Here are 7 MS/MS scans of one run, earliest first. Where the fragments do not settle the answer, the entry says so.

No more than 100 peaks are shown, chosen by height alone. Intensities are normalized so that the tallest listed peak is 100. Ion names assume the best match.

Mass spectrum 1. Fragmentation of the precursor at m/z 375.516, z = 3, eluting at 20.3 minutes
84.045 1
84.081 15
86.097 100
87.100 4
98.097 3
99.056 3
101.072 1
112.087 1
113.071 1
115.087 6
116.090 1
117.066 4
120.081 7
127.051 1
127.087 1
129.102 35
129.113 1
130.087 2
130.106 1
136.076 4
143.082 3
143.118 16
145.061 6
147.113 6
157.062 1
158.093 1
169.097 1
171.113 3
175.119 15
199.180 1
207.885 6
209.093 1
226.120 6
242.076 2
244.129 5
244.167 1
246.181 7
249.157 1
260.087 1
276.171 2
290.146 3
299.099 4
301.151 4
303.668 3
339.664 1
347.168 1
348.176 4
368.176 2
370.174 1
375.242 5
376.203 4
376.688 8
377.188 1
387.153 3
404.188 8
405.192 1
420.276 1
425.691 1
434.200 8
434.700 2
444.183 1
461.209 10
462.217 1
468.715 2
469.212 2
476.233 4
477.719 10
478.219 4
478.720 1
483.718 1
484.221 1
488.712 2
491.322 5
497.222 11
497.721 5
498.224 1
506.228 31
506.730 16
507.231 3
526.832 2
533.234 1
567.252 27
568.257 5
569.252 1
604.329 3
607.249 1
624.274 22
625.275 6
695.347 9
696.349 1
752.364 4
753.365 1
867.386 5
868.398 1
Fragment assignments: 84.081 imm(K-NH3); 86.097 imm(L/I); 87.100 imm(L/I) 13C; 112.087 imm(R-NH3); 117.066 int GS-CO; 127.051 int GS-H2O; 129.113 imm(R); 136.076 imm(Y); 143.118 a2; 145.061 int GS; 158.093 y1-NH3; 171.113 b2; 175.119 y1; 242.076 int SD(cam)-H2O; 260.087 int SD(cam); 290.146 y2; 301.151 int D(cam)K; 339.664 y5-NH3++; 348.176 y5++; 404.188 y3; 405.192 y3 13C; 425.691 y6-NH3++; 434.200 y6++; 434.700 y6++ 13C; 468.715 y7-H2O++; 469.212 y7-H2O++ 13C; 477.719 y7++; 478.219 y7++ 13C; 478.720 y7++ 13C2; 497.222 y8-H2O++; 497.721 y8-H2O++ 13C; 498.224 y8-H2O++ 13C2; 506.228 y8++; 506.730 y8++ 13C; 507.231 y8++ 13C2; 567.252 y4; 568.257 y4 13C; 695.347 y5; 696.349 y5 13C
Proposed sequence: IGSD(cam)KYNDR
Conf.: moderate

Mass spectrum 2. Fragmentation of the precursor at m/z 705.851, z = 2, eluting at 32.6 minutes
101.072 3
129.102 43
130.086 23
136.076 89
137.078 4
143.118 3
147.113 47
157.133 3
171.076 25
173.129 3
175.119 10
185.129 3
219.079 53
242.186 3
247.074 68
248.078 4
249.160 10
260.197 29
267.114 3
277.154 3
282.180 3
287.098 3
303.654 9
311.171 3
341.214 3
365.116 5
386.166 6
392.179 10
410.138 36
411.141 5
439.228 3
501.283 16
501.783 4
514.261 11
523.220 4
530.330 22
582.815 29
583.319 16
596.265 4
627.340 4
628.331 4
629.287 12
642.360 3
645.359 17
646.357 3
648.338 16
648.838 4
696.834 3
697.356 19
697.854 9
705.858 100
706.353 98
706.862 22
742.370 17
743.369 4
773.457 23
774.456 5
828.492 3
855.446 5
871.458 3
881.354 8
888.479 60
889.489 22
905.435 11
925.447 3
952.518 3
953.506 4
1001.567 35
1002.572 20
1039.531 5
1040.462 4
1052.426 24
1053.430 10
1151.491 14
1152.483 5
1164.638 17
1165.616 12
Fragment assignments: none
Proposed sequence: not identified

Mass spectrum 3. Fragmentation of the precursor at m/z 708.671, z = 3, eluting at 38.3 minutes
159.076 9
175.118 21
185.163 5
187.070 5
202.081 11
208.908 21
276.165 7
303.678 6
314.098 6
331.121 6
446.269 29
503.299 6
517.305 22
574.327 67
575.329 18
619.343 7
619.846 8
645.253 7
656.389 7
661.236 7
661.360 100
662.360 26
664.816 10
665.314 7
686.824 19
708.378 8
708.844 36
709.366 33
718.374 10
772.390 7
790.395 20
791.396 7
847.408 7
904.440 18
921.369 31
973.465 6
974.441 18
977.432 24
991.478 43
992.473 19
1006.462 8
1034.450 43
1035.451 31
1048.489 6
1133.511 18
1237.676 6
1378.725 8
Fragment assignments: 159.076 a2; 175.118 y1; 187.070 b2; 202.081 int SN; 276.165 y2; 331.121 int SNE; 446.269 y4; 517.305 y5; 574.327 y6; 575.329 y6 13C; 645.253 b5; 661.360 y7; 662.360 y7 13C; 772.390 y8-H2O; 790.395 y8; 791.396 y8 13C; 904.440 y9; 921.369 b7; 973.465 y10-H2O; 974.441 y10-NH3; 991.478 y10; 992.473 y10 13C; 1006.462 a8; 1034.450 b8; 1035.451 b8 13C; 1133.511 b9
Proposed sequence: GETYH(cam)FELVSNESGAGITR
Conf.: weak
Alternatives: (cam)-GETYHFELVSNESGAGITR (very weak); GETYHFE(cam)LVSNESGAGITR (very weak)
Positional isomers that this scan does not fully resolve.

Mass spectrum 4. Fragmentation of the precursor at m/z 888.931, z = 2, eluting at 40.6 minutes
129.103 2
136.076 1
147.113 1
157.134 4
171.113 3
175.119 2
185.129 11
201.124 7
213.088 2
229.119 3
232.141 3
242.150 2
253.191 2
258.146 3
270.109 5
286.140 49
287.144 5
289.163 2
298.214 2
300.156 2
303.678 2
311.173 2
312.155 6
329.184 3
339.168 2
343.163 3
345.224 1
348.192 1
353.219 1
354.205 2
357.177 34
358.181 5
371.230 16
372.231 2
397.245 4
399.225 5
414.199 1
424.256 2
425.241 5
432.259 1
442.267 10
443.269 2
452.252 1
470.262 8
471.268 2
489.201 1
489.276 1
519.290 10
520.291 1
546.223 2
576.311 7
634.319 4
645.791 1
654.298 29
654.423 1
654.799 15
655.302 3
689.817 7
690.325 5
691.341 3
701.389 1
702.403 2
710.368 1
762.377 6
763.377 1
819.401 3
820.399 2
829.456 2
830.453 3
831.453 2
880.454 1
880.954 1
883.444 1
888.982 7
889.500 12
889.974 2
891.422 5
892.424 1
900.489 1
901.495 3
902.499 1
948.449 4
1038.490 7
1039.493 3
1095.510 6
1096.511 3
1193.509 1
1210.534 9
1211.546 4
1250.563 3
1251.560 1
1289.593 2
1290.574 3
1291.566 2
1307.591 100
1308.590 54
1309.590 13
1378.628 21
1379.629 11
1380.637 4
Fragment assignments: 157.134 int IA-CO; 171.113 b2; 175.119 y1; 185.129 int IA; 201.124 int SL; 229.119 int DI; 232.141 y2; 258.146 a3; 270.109 int PD(cam); 286.140 b3; 287.144 b3 13C; 300.156 int DIA; 345.224 y3; 357.177 int GDIA; 358.181 int GDIA 13C; 371.230 a4; 372.231 a4 13C; 399.225 b4; 432.259 y4; 442.267 a5; 443.269 a5 13C; 452.252 b5-H2O; 470.262 b5; 471.268 b5 13C; 519.290 y5; 520.291 y5 13C; 546.223 int PD(cam)FE; 634.319 y6; 645.791 y11-NH3++; 654.298 y11++; 654.799 y11++ 13C; 655.302 y11++ 13C2; 689.817 y12++; 690.325 y12++ 13C; 762.377 y7; 763.377 y7 13C; 891.422 y8; 892.424 y8 13C; 1038.490 y9; 1039.493 y9 13C; 1193.509 y10-NH3; 1210.534 y10; 1211.546 y10 13C; 1290.574 y11-NH3; 1307.591 y11; 1308.590 y11 13C; 1309.590 y11 13C2; 1378.628 y12; 1379.629 y12 13C; 1380.637 y12 13C2
Proposed sequence: LGDIAPD(cam)FEQDSSLGR
Conf.: weak
Alternatives: LGDIAPDFE(cam)QDSSLGR (very weak)
Positional isomers that this scan does not fully resolve.

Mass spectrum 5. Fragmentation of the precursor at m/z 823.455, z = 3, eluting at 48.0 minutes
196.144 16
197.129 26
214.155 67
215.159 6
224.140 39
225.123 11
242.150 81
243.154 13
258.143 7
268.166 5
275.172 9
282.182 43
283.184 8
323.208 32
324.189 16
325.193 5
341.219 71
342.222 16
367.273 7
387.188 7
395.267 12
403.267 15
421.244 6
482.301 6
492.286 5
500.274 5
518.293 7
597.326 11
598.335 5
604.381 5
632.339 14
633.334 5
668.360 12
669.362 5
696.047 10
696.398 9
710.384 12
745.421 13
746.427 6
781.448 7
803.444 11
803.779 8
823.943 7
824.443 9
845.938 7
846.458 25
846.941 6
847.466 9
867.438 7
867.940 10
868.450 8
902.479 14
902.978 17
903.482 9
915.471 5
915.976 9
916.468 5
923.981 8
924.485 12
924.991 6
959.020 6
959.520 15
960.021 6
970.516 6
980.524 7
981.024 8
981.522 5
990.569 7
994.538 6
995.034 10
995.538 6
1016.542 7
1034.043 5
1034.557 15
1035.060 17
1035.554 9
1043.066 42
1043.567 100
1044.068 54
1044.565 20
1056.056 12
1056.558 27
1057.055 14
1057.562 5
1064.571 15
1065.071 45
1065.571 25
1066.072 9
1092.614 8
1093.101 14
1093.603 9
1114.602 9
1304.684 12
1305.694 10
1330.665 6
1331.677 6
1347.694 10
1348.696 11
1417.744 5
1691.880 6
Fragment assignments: none
Proposed sequence: unidentified

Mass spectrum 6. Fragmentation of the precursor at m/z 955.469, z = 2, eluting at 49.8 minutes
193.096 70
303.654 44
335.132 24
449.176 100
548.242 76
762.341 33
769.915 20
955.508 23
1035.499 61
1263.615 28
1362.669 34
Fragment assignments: 193.096 a1; 335.132 b2; 449.176 b3; 548.242 b4; 762.341 b6; 1035.499 y10; 1263.615 y12; 1362.669 y13
Proposed sequence: (cam)-YNNVVDIWSATSEAVGK
Conf.: weak

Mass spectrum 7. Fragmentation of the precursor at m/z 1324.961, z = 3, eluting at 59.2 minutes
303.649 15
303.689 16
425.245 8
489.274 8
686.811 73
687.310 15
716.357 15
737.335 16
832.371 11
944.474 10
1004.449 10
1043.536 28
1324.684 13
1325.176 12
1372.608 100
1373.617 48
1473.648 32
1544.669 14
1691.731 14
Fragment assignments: 489.274 y4; 686.811 y12++; 687.310 y12++ 13C; 716.357 b6; 737.335 y13++; 832.371 y7; 944.474 b8; 1004.449 y8; 1043.536 b9; 1372.608 y12; 1373.617 y12 13C; 1473.648 y13; 1544.669 y14; 1691.731 y15
Proposed sequence: QYDPIVDLVQGVTADNYFGSVFATPGDVD(cam)NNDNSLR
Conf.: very weak
Alternatives: QYDPIVDLVQGVTADNYFGSVFATPGDVDNND(cam)NSLR (very weak)
Positional isomers that this scan does not fully resolve.

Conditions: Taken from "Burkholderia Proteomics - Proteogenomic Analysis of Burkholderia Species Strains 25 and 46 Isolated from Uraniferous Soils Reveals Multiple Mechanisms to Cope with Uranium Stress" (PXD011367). The sample was sourced from Burkholderia sp. H5.7(2011). Two Burkholderia strains isolated from uranium-contaminated soil were grown in microcosms with or without uranyl nitrate to study how they cope with uranium stress. Cell proteomes from treated and untreated cultures at day 1, the time of maximum uranium depletion, were compared by label-free shotgun proteomics alongside genome sequencing. Cell pellets lysed in SDS buffer with freeze-thaw and bead beating; SDS-PAGE lanes cut into four sections, in-gel trypsin digestion; nanoLC C18 60 min gradient, Q Exactive HF data-dependent MS/MS; three technical replicates. Sample details: strain: SRS-46; genome: SAMN08567954; material: cells; treatment: uranyl nitrate; dose: 1000 µM uranium; time: 1 day; medium: 4 M medium with 0.04% yeast extract. The proteins had been digested by trypsin.